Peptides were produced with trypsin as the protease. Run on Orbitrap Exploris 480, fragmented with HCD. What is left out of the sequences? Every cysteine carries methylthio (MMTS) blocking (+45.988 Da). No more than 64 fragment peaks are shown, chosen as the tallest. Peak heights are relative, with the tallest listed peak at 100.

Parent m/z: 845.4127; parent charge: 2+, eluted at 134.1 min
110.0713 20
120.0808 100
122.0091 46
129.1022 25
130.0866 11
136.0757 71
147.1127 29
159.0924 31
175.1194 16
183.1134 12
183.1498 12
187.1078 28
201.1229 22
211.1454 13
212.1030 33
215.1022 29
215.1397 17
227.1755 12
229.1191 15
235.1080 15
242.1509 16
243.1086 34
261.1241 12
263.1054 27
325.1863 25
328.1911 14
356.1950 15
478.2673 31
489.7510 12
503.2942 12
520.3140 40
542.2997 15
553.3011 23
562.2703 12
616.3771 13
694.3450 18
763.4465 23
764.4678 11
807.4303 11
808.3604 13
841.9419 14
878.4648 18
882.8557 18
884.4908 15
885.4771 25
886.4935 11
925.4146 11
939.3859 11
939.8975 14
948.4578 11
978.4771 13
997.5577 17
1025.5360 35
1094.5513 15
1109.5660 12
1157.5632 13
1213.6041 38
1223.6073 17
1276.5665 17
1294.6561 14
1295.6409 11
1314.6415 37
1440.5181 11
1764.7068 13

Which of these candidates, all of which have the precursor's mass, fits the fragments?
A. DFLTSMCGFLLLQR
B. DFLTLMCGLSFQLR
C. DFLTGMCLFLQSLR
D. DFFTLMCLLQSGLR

Best fit: C

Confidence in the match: confident
Interpreted peaks:
175.12 → y(1)
503.29 → y(4)
616.38 → y(5)
763.45 → y(6)
1025.54 → y(8)
1213.60 → y(10)
1314.64 → y(11)
263.11 → b(2)
235.11 → a(2)
120.08 → immonium F